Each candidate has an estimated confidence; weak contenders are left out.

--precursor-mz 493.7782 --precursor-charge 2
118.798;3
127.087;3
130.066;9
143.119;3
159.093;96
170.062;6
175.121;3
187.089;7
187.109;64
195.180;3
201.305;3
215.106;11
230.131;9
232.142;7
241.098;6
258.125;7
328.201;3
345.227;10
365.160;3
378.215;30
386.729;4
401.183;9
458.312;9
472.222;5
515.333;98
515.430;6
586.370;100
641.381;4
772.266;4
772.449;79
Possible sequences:
1. DVWAGLLGR, very strong, 99%
Modified residues: none | Mass error: +7.4 ppm | Matched intensity: 90% | Backbone bonds with an ion: 7 of 8 | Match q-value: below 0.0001 | Source protein: Polysaccharide biosynthesis protein (C3Y92_18940, A0A4P6HPH4) | Neutral mass: 985.542 Da | Order taken from the database: D1-V2
Ion assignments:
586.370: y6
515.333: y5
159.093: immonium W
772.449: y7
187.109: a2
378.215: y7-NH3^2
215.106: b2
345.227: y3
401.183: b3
230.131: int WA-CO
458.312: y4
258.125: int WA
232.142: y2
472.222: b4
386.729: y7^2
328.201: y3-NH3
175.121: y1

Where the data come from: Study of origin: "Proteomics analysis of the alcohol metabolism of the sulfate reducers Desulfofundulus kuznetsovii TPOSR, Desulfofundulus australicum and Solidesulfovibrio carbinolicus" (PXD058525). Recorded for this sample: material: cells; genotype: wild type; treatment: electron donor: ethanol; dose: 20 mM; medium: sulfate basal medium with cobalt and vitamin B12; time: mid-exponential phase. The enzyme used for digestion was trypsin. Acquisition: HCD on Orbitrap Exploris 480.